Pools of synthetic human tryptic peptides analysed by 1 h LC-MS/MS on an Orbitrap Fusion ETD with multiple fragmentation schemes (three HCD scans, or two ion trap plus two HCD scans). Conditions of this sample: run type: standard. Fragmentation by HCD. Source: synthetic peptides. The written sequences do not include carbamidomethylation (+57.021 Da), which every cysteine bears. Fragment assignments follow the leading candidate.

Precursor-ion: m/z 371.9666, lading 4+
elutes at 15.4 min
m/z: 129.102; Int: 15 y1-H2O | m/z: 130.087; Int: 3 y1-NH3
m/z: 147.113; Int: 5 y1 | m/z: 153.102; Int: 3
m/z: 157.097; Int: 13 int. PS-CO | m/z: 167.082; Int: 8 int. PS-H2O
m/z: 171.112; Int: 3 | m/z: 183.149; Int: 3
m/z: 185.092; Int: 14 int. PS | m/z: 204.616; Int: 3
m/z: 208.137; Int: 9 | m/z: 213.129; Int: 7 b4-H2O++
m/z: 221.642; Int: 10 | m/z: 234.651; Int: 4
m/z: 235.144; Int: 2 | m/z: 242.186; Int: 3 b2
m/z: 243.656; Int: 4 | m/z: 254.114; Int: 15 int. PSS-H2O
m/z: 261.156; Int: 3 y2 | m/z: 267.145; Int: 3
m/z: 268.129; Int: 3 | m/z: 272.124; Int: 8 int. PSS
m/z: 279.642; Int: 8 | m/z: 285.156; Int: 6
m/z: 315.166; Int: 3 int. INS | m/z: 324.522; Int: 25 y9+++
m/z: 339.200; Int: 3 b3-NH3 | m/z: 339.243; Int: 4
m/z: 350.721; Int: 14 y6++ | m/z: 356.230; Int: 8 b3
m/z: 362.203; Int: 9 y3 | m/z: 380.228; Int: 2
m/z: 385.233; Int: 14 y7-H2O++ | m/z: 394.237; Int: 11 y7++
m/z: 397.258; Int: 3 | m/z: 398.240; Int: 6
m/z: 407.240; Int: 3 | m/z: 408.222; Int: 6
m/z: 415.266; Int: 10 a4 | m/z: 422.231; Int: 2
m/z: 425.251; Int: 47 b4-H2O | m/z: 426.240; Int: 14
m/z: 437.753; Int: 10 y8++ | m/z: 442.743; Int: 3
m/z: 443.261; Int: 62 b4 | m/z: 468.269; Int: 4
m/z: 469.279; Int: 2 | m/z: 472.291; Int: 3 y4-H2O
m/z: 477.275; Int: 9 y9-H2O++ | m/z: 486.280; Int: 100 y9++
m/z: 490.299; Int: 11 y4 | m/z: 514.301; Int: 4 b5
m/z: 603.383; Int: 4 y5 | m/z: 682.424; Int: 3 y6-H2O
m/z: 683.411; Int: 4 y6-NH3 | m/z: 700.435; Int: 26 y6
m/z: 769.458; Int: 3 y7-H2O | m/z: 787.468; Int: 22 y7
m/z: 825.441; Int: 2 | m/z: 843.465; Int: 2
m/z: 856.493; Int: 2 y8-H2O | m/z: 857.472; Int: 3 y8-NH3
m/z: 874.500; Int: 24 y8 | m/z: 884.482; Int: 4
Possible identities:
* KINSAPSSPIKTNK	high, 99%
Error: +1.0 ppm
Matched intensity: 81%
Cleavages seen: 12 of 13
Order not fixed by the main ion series: K1-I2